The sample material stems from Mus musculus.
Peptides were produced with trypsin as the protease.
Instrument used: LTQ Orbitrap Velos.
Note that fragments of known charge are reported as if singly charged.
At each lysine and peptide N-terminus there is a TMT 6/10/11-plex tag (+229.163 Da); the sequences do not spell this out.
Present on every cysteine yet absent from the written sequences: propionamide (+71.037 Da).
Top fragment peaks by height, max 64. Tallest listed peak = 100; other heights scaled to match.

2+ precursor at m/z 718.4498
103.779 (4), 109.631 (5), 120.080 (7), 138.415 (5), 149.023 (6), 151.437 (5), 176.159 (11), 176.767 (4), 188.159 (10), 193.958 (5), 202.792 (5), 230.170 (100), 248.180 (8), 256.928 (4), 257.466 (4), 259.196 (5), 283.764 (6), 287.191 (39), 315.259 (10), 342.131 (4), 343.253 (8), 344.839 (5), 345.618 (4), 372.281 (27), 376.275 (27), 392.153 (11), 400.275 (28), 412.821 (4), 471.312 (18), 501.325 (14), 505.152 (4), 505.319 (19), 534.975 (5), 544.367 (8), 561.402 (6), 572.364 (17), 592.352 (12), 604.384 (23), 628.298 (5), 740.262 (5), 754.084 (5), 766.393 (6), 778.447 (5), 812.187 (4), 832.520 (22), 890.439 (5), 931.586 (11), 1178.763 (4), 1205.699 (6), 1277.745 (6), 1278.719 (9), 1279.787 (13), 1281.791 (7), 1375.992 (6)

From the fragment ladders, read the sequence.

Precursor at m/z 718.4498 and 2+, hence neutral mass 1434.885 Da.

Series: y; read from: C-terminus; start: water plus a proton (19.018):
y1 376.275: +357.257 = K(+229.16)
y2 505.319: +129.044 = E
y3 604.384: +99.065 = V
Last y -> MH+ (whole peptide): 831.51 = an open gap

b series, reading in from the N-terminus, initial value a proton (1.007):
b1 287.191: +286.184 = G with the terminal +229.16
b2 400.275: +113.084 = L/I
b3 501.325: +101.050 = T
b4 572.364: +71.039 = A
b6 832.520: +260.156 = perhaps F + L/I (order unknown)
b7 931.586: +99.066 = V
From: last b ion; to: whole peptide (MH+ - H2O); difference: 486.30 = perhaps E + K(+229.16) (order unknown)

These singly charged ions give only part of the sequence: GLTA[gap 260.156]VEK. L is written for L/I.

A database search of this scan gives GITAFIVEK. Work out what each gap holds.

260.156 Da is FI, whose residues add up to 260.152.
Peptide mass: 1434.885 Da (calculated).

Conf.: near certain, 99%
Ions assigned:
120.08 Imm-F
230.17 tag ion
259.20 a1
287.19 b1
372.28 a2
376.28 y1
400.28 b2
501.33 b3
505.32 y2
544.37 a4
572.36 b4
604.38 y3
832.52 b6
931.59 b7